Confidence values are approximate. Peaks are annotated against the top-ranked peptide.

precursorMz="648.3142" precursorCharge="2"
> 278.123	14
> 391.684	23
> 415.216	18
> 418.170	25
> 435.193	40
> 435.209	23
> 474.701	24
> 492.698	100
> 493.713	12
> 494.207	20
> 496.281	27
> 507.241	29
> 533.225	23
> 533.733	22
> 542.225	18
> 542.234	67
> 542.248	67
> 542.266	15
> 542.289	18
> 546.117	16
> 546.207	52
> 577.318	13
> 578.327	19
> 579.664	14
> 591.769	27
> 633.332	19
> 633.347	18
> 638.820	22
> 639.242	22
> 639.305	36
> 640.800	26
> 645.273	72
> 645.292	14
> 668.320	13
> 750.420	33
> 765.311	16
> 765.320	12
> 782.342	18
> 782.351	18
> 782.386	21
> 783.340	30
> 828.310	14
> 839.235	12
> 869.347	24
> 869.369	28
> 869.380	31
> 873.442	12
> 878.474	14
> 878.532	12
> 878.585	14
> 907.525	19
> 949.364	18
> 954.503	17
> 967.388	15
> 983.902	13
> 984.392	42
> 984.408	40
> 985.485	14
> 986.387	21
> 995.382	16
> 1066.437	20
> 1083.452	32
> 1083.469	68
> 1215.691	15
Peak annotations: y6^2 435.19, y7^2 492.70, b5-H2O 496.28, y8-H2O^2 533.23, y8^2 542.23, y3 546.21, y9^2 591.77, b6-H2O 633.33, p-H2O^2 639.31, y4 645.27, b7 750.42, y5-NH3 765.31, y5 782.34, y6 869.37, b8 878.47, y7 984.39, y8-NH3 1066.44, y8 1083.47
Interpretation: LVVDSHVQY[Phospho]R (prob. 99%)
Monoisotopic mass: 1294.6071 Da
Bonds covered: 8 of 9
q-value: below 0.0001
Protein's organism: Homo sapiens
Precursor neutral mass: 1294.614 Da

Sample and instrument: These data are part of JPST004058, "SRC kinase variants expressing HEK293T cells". Organism of origin: Homo sapiens. Sample details: strain: HEK293T; material: cell lysate; extract: TiO2 phosphopeptide enrichment. Enzyme: trypsin.